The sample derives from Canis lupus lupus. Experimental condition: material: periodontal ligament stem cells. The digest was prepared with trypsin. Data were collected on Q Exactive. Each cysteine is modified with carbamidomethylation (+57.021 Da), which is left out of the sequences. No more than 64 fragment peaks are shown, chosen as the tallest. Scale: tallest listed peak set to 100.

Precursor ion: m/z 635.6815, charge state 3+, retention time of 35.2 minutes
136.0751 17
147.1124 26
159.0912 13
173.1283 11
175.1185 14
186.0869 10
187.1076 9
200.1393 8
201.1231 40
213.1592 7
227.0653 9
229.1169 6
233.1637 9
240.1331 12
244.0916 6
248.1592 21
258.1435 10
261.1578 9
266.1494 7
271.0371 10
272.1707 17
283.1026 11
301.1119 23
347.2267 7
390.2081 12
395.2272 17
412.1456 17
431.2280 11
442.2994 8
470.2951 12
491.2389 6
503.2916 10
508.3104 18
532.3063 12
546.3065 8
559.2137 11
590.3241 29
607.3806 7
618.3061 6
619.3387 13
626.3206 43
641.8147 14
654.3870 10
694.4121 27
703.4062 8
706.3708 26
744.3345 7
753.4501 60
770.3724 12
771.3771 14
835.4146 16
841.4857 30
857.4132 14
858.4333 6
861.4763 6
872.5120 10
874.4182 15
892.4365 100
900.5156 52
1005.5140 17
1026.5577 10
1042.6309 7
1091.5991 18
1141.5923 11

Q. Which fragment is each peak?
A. 147.1124 -> y1, 173.1283 -> SL-CO internal, 186.0869 -> AN internal, 187.1076 -> SV internal, 201.1231 -> SL internal, 229.1169 -> ID internal, 233.1637 -> FI-CO internal, 258.1435 -> y5-NH3^2, 261.1578 -> FI internal, 347.2267 -> y3, 431.2280 -> PSVF internal, 442.2994 -> a4, 470.2951 -> b4, 532.3063 -> y5, 619.3387 -> y6, 626.3206 -> y12^2, 654.3870 -> b6, 706.3708 -> y7, 753.4501 -> b7, 835.4146 -> y8, 874.4182 -> y9-H2O, 892.4365 -> y9, 900.5156 -> b8, 1005.5140 -> y10

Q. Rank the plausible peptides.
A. KIDIPSVFIGESSANSLK
ID confidence: almost certain, 99%

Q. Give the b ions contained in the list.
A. b4, b6, b7 and b8.

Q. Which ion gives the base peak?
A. That's y9 at m/z 892.4365, in other words the last 9 residues (GESSANSLK), charge 1+.